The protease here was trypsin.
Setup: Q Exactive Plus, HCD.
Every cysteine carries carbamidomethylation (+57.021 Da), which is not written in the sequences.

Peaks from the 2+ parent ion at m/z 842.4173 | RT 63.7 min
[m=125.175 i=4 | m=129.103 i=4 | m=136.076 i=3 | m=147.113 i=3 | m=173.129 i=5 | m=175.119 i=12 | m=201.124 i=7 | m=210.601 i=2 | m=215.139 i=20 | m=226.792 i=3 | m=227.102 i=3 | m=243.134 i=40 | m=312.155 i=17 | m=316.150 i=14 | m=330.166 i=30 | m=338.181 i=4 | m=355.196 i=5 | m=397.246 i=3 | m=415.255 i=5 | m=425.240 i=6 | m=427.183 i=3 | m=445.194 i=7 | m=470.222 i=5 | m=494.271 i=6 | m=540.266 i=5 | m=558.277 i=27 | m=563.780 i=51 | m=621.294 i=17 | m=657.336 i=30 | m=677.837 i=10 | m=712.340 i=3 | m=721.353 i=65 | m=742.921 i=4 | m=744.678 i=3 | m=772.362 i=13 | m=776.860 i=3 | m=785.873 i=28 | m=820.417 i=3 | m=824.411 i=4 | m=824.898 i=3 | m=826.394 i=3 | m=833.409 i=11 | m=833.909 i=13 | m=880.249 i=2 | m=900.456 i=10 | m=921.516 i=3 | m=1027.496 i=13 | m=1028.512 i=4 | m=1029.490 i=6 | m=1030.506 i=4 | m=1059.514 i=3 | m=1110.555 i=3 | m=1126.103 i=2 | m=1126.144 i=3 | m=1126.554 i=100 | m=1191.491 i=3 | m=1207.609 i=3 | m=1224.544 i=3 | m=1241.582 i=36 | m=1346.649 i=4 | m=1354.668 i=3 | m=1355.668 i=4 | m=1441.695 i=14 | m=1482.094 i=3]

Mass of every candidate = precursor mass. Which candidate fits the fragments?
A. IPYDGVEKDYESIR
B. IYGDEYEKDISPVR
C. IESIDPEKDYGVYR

C, which is IESIDPEKDYGVYR. Series b and y, matched ions: 2 for A, 2 for B and 20 for C.

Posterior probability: 99%
Ions assigned:
- 175.12: y1
- 338.18: y2
- 494.27: y4
- 657.34: y5
- 772.36: y6
- 900.46: y7
- 1126.55: y9
- 563.78: y9^2
- 1241.58: y10
- 621.29: y10^2
- 1354.67: y11
- 677.84: y11^2
- 1441.70: y12
- 721.35: y12^2
- 785.87: y13^2
- 243.13: b2
- 330.17: b3
- 558.28: b5
- 1027.50: b9
- 1346.65: b12
- 1224.54: y10-17
- 712.34: y12-18^2
- 312.16: b3-18
- 425.24: b4-18
- 540.27: b5-18
- 215.14: a2
- 833.41: precursor-18^2
- 833.91: precursor-17^2
- 173.13: internal SI-28
- 201.12: internal SI
- 227.10: internal PE
- 316.15: internal SID
- 355.20: internal PEK
- 445.19: internal ESID
- 470.22: internal DPEK
- 136.08: imm. Y
- 1355.67: y11 M+1